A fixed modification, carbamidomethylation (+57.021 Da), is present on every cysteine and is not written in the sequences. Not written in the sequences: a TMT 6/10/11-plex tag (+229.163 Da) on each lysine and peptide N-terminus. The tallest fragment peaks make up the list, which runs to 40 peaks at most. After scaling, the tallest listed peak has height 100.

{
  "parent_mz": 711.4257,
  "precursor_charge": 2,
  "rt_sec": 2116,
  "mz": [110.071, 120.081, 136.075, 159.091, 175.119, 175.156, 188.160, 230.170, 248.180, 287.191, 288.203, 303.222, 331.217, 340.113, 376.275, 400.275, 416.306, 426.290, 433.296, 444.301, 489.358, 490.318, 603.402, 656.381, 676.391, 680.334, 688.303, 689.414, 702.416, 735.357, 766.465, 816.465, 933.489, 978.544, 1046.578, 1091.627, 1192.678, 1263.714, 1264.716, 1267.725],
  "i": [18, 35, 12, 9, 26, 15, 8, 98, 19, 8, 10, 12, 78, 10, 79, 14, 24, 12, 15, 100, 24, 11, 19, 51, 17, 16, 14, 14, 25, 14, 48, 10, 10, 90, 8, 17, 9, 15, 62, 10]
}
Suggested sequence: TLPDYNLK, probability 99%
Modifications: only the fixed ones; Monoisotopic mass: 1420.8332 Da; Error: +2.6 ppm; Protein: Carboxypeptidase regulatory-like domain-containing protein (DQK91_13125, A0A6P1ZHN7); Protein positions: 59-66; Measured neutral mass: 1420.837 Da; Order not fixed by the main ion series: P3-D4
Peaks accounted for: 136.075 -> imm(Y), 230.170 -> intact tag, 303.222 -> a1, 331.217 -> b1, 376.275 -> y1, 416.306 -> a2, 426.290 -> b2-H2O, 444.301 -> b2, 489.358 -> y2, 603.402 -> y3, 656.381 -> b4, 702.416 -> prec-H2O++, 766.465 -> y4, 933.489 -> b6, 978.544 -> y6, 1046.578 -> b7, 1091.627 -> y7

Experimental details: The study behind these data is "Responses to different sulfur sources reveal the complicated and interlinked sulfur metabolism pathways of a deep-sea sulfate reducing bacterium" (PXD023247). Derived from Oceanidesulfovibrio marinus. Conditions of this sample: run type: fraction series; strain: CS1; material: cells. The sample was digested using trypsin. Spectra from Q Exactive Plus, fragmentation method HCD.